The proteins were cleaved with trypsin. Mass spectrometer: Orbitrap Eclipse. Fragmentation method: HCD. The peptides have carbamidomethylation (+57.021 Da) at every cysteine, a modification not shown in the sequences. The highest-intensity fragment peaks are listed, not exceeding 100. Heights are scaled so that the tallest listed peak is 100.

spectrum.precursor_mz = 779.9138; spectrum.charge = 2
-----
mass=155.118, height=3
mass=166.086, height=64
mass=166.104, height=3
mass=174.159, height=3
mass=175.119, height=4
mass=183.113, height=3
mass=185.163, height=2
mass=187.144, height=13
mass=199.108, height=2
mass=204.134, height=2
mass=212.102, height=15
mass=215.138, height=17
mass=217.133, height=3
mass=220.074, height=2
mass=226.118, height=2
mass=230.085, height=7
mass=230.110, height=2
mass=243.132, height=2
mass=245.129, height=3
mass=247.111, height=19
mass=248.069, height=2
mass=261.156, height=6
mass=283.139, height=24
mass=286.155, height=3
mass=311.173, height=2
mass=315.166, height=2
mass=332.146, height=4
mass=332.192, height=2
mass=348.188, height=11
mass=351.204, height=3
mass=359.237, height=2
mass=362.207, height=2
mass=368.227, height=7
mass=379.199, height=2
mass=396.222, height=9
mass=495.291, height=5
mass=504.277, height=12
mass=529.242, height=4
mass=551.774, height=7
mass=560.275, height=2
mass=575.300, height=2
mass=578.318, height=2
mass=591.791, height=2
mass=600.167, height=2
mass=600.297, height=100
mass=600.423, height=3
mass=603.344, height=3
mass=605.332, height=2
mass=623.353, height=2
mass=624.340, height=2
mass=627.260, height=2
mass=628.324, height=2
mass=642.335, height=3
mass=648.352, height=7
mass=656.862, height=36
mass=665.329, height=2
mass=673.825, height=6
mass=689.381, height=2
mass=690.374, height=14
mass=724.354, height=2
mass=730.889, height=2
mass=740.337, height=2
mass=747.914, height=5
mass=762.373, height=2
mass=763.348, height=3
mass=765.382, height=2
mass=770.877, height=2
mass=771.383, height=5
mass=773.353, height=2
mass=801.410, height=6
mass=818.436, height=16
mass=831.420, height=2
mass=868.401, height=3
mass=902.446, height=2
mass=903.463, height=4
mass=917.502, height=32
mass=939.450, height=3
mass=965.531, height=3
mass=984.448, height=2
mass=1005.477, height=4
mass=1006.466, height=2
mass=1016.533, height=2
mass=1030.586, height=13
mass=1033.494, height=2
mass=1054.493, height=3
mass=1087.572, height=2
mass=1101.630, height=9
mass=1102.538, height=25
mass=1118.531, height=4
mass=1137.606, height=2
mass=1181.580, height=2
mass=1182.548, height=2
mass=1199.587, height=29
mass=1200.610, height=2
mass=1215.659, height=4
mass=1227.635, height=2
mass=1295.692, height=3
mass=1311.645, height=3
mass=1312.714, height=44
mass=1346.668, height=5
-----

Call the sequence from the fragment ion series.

The precursor at m/z 779.9138, charge 2+, has a neutral mass of 1557.813 Da.

y series from the C-terminal end, starting value H2O + H+ (19.018):
y2 204.134: +185.116 = tentatively G + K, order unknown
y3 261.156: +57.022 = G
y4 348.188: +87.032 = S
y ion 504.277: +156.089 = tentatively R, or G + V, order unknown
y ion 603.344: +99.067 = V
y ion 690.374: +87.030 = S
y ion 818.436: +128.062 = Q
y ion 917.502: +99.066 = V
y ion 1030.586: +113.084 = L/I
y ion 1101.630: +71.044 = A
y ion 1215.659: +114.029 = N
y ion 1312.714: +97.055 = P
The whole peptide (MH+) lies 246.11 above the last y ion, matching tentatively M(+15.99) + V, order unknown

Series: b; read from: N-terminus; start: a proton (1.007):
b2 247.111: +246.104 = tentatively M(+15.99) + V, order unknown
b ion 529.242: +282.131 = an open gap

Sequence with mass gaps: {246.104}PNALVQSV{156.089}SG{185.116}. I and L are not distinguished.

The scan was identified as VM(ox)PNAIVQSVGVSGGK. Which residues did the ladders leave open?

The gap of 246.104 is VM(ox), calculated 246.104.
The gap of 156.089 is GV, calculated 156.090.
The gap of 185.116 is GK, calculated 185.116.
The whole peptide comes to 1557.818 Da, against 1557.813 measured.

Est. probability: 99%
Peak labels:
- b2-CH4SO, 183.11
- y2, 204.13
- b2, 247.11
- y3, 261.16
- int(PNA), 283.14
- int(VQS), 315.17
- y4, 348.19
- int(PNAI), 396.22
- int(PNAIV), 495.29
- y6, 504.28
- b5, 529.24
- y7, 603.34
- int(PNAIVQ), 623.35
- y14-NH3++, 648.35
- y14++, 656.86
- y8, 690.37
- prec-CH4SO++, 747.91
- y9-NH3, 801.41
- y9, 818.44
- y10, 917.50
- b9-NH3, 939.45
- y11, 1030.59
- y12, 1101.63
- y13, 1215.66
- y14-NH3, 1295.69
- y14, 1312.71